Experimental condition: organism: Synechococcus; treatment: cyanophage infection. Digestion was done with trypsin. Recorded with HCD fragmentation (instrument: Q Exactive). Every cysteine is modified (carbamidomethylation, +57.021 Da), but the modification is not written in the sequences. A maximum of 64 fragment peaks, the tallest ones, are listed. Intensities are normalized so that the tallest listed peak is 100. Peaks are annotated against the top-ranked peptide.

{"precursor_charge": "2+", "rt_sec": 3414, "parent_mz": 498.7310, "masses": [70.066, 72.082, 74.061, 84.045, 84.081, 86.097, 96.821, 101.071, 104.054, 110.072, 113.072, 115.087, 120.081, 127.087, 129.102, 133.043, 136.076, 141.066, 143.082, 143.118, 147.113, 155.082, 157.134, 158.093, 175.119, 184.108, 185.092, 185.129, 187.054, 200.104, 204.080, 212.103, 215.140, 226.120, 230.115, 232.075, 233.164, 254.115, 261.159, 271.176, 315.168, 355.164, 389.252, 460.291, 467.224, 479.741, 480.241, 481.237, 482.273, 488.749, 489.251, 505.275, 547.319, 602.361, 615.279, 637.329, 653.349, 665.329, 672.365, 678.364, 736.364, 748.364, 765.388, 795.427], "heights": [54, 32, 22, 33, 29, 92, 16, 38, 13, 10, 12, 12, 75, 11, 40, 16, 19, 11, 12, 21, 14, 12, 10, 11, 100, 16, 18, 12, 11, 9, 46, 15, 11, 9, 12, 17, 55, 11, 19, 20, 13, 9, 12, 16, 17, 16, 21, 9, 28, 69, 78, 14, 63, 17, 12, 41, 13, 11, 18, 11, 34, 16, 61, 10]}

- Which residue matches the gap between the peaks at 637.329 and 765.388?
  The residue matching the gap of 128.059 is glutamine (Q), residue mass 128.059.

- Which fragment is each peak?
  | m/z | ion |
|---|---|
| 175.119 | y1 +R |
| 467.224 | y3 +YE |
| 637.329 | y5 +GL |
| 765.388 | y6 +Q |
| 232.075 | b2 +CA |
| 158.093 | y1-17 |
| 748.364 | y6-17 |
| 133.043 | a1 |
| 204.080 | a2 |
| 84.045 | imm. E-18 |
| 86.097 | imm. L/I |
| 101.071 | imm. Q |
| 136.076 | imm. Y |

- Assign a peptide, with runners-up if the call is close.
  CAQGLYER [confident]

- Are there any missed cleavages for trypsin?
  No missed cleavages.

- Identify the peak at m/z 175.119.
  Assignment for m/z 175.119: y1, i.e. the last residue (R), charge 1+.